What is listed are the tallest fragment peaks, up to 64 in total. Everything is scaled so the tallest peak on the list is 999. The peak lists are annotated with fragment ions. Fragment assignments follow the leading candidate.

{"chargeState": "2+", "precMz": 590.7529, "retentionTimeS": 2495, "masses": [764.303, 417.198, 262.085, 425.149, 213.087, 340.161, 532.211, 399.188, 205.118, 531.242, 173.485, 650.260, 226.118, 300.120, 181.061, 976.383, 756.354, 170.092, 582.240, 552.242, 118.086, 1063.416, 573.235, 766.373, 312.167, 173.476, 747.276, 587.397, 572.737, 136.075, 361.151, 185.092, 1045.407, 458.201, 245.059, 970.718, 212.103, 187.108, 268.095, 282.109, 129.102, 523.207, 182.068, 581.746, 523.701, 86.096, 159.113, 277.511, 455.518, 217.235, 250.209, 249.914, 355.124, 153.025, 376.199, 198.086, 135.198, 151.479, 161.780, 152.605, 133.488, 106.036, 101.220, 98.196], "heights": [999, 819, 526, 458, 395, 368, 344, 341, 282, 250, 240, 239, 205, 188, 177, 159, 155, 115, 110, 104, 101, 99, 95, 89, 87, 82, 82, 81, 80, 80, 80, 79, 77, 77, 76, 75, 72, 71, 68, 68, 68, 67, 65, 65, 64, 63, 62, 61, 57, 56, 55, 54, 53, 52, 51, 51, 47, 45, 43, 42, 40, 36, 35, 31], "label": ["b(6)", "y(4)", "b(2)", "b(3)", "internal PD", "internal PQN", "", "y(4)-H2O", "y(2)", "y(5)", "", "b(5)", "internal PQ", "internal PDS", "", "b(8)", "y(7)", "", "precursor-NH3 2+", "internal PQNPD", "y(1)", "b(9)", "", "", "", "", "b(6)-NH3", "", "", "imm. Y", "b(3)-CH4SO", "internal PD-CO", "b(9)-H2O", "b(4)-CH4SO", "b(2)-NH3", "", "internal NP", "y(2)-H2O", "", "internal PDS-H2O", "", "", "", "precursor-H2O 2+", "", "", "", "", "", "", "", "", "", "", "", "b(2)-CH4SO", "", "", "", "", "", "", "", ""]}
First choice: NM[+15.9949]YPQNPDSV, probability 0.99
Chemical formula: C49H73N13O19S
Calculated mass: 1179.4866 Da
Precursor error: +3.9 ppm
Matched intensity: 71%
Cleavages seen: 6 of 9
Protein: Signal transducer and activator of transcription 5B (STAT5B, P51692)
Location: 741-750
Precursor neutral mass: 1179.491 Da
Stretches of unproven order: N1-M2, P4-Q5, P7-D8

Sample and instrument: Material from Homo sapiens was analysed. Experimental condition: run type: fraction series; strain: SK-N-MC expressing HLA-A*02:01; material: cells; health: Ewing sarcoma; treatment: interferon gamma; dose: 100 IU/mL; time: 24 h; extract: HLA class I peptides (bb7.2 immunoprecipitation); fraction: 2. Which protease was used? None; the peptides were measured undigested. How were the spectra acquired? On Orbitrap Fusion, using HCD.